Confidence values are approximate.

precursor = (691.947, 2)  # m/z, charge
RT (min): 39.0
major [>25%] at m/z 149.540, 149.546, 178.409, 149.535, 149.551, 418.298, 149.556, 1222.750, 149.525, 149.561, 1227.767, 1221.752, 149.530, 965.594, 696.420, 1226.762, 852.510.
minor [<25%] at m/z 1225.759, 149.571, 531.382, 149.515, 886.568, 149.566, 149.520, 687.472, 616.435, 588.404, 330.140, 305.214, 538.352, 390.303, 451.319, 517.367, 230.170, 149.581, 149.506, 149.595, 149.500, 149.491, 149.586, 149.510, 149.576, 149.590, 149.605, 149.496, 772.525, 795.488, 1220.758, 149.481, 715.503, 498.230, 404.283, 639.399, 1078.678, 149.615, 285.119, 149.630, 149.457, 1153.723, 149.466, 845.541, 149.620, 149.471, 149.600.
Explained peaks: cleaved tag at 305.214, a_1 at 390.303, b_1 at 418.298, y_1 at 451.319, b_2 at 531.382, y_2 at 538.352, b_3 at 588.404, y_3 at 639.399, b_4 at 687.472, y_4 at 696.420, y_5 at 795.488, b_6 at 845.541, y_6 at 852.510, y_7 at 965.594
Top hit: [TMTpro]-LLGVGTSK[TMTpro]
Probability correct: 0.99
Other contenders: none found
Mods: a TMTpro tag on the N-terminus and a TMTpro tag on K8
Chemical formula: C50[13C]14H113N11[15N]4O17
Calculated mass: 1381.8790 Da
Taxon: Homo sapiens
Termini: one end was not made by the enzyme
Residues the ladder does not order: none

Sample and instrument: Species of origin: Homo sapiens. Sample conditions: strain: HCT116; material: cell lysate; extract: soluble fraction after 48-58 °C heat gradient; multiplexed treatments: water control, O-acetyl-ADP-ribose, ADP-ribose, nicotinamide, NAD, AMP (1 mM each). enzyme=trypsin. Data were collected with HCD fragmentation on Orbitrap Fusion Lumos.